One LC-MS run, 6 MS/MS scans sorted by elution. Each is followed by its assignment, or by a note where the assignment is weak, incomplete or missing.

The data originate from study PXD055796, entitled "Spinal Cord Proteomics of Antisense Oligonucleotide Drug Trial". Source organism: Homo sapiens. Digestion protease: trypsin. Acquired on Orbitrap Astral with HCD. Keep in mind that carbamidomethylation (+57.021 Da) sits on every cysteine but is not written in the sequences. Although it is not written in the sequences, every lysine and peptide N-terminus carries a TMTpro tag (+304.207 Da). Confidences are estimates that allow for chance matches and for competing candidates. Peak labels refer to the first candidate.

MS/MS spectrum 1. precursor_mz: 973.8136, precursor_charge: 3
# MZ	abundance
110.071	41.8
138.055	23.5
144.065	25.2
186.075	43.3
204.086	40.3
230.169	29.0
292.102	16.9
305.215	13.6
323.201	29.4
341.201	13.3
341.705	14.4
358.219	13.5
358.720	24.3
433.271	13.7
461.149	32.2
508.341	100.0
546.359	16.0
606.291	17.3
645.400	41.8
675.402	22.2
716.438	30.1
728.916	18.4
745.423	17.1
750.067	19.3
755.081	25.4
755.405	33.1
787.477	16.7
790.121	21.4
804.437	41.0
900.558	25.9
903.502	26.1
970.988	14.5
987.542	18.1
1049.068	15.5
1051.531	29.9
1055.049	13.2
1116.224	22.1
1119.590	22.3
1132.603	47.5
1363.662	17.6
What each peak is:
y(2) 508.341
y(3) 645.400
y(3)(2+) 323.201
y(4) 716.438
y(4)(2+) 358.720
y(5) 787.477
y(6) 900.558
b(1) 433.271
b(2) 546.359
b(3) 675.402
b(4) 804.437
b(5) 903.502
b(7) 1119.590
b(9) 1363.662
b(6)-NH3 987.542
ox HexNAc fragment 138.055
ox HexNAc fragment 144.065
ox HexNAc-H2O 186.075
ox HexNAc 204.086
ox NeuAc 292.102
Y0(3+) 755.081
int. TDED 461.149
imm H 110.071
cleaved tag 305.215
Match: QLEEVT(O-HexNAc1Hex1NeuAc1)DEDIAAHGK
Probability: 0.90
Alternatives: -
Elemental formula: C110[13C]14H201N23[15N]4O52
Calculated monoisotopic mass: 2918.4265 Da
Measured neutral mass: 2918.419 Da

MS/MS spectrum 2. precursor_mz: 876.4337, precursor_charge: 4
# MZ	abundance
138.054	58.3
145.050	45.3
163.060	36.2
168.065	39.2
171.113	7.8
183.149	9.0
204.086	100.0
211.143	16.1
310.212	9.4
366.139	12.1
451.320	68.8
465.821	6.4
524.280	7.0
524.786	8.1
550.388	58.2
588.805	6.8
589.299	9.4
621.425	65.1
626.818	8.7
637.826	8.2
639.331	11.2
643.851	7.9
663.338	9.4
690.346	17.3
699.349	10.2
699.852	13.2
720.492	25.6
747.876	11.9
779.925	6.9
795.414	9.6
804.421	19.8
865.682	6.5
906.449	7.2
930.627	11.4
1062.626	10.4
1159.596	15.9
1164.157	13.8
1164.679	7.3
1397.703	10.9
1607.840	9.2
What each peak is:
y(1) 451.320
y(2) 550.388
y(3) 621.425
y(4) 720.492
y(6) 930.627
y(6)(2+) 465.821
b(6)-H2O(2+) 524.786
b(7)-H2O(2+) 588.805
b(7)-NH3(2+) 589.299
b(8)-NH3(2+) 637.826
ox HexNAc fragment 138.054
ox HexNAc-2H2O 168.065
ox HexNAc 204.086
ox HexHexNAc 366.139
Y0(2+) 1062.626
Y1(2+) 1164.157
int. VA 171.113
int. PL-CO 183.149
int. PL 211.143
int. PLV 310.212
Match: FHVN(HexNAc2Hex6)YTQPLVAVK
Probability: 0.90
Alternatives: -
Elemental formula: C140[13C]14H246N22[15N]4O64
Calculated monoisotopic mass: 3501.7145 Da
Measured neutral mass: 3501.706 Da

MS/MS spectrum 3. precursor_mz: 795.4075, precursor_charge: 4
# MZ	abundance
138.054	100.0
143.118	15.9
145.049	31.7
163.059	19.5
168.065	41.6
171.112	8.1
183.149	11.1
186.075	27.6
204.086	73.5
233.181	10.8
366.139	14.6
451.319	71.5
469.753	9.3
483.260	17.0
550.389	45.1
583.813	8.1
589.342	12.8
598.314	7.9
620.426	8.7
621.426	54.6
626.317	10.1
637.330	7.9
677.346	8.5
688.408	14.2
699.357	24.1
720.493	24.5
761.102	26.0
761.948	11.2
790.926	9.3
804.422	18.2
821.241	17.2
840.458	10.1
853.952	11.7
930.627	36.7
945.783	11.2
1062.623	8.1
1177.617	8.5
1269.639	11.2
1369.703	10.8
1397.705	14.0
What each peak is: none made
Match: unknown
Measured neutral mass: 3177.601 Da

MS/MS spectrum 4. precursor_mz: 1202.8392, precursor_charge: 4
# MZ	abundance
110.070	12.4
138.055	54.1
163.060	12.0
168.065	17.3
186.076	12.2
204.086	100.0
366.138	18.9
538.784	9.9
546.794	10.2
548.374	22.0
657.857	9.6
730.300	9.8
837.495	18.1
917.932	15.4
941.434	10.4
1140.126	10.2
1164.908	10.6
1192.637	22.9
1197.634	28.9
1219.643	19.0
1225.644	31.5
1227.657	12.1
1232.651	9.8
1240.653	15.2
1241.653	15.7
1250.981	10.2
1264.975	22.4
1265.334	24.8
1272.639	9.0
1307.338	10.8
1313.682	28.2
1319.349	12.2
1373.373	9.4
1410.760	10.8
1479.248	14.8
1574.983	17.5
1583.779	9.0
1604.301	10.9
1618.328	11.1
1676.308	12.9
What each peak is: none made
Match: no confident match
Measured neutral mass: 4807.328 Da

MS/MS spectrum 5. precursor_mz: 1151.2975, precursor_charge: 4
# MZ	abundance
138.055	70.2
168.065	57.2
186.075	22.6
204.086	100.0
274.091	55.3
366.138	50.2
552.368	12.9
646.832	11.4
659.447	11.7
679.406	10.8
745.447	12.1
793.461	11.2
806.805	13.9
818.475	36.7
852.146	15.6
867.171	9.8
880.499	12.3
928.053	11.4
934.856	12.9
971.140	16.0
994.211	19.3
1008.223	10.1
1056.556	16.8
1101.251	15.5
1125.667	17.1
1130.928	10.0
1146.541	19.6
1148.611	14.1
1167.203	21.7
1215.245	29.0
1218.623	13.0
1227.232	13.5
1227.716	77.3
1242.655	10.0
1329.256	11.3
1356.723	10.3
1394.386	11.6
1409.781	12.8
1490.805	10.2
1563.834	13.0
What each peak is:
y(2) 552.368
b(3) 659.447
b(9)(2+) 679.406
b(11)(2+) 793.461
ox HexNAc fragment 138.055
ox HexNAc-2H2O 168.065
ox HexNAc-H2O 186.075
ox HexNAc 204.086
ox NeuAc-H2O 274.091
ox HexHexNAc 366.138
Y1(3+) 818.475
Y1+Fuc(3+) 867.171
Y2+Fuc(3+) 934.856
Y4(3+) 994.211
Y0(2+) 1125.667
Y1(2+) 1227.232
Y3(2+) 1409.781
Y4(2+) 1490.805
Match: LLQVVYLHSNN(HexNAc4Hex5Fuc1NeuAc2)ITK at M+1
Probability: 0.90
Alternatives: -
Elemental formula: C181[13C]14H320N28[15N]4O92
Calculated monoisotopic mass: 4600.1696 Da
Measured neutral mass: 4601.161 Da (M+1 peak)

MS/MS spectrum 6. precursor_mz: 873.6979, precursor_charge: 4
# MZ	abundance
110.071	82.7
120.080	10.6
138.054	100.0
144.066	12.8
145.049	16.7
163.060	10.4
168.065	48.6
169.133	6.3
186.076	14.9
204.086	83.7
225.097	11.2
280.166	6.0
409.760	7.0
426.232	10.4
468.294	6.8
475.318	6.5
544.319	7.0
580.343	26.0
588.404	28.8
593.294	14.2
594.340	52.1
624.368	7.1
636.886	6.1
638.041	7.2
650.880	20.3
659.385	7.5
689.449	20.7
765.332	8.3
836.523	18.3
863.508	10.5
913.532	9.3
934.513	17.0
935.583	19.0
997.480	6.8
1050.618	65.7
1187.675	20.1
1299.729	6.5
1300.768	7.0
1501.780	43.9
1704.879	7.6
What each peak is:
b(2) 475.318
b(3) 588.404
b(4) 689.449
b(5) 836.523
b(6) 935.583
b(7) 1050.618
b(8) 1187.675
b(8)(2+) 594.340
b(9) 1300.768
b(9)(2+) 650.880
b(13)(2+) 863.508
ox HexNAc fragment 138.054
ox HexNAc fragment 144.066
ox HexNAc-2H2O 168.065
ox HexNAc-H2O 186.076
ox HexNAc 204.086
Y1(3+) 934.513
Y0(2+) 1299.729
int. PVTQ 426.232
int. PVTQVV 624.368
imm H 110.071
imm F 120.080
Match: GLLTFVDHLPVTQVVIGDTN(HexNAc2Hex3)R at M+1
Probability: 0.90
Alternatives: -
Elemental formula: C145[13C]7H249N31[15N]2O59
Calculated monoisotopic mass: 3489.7674 Da
Measured neutral mass: 3490.762 Da (M+1 peak)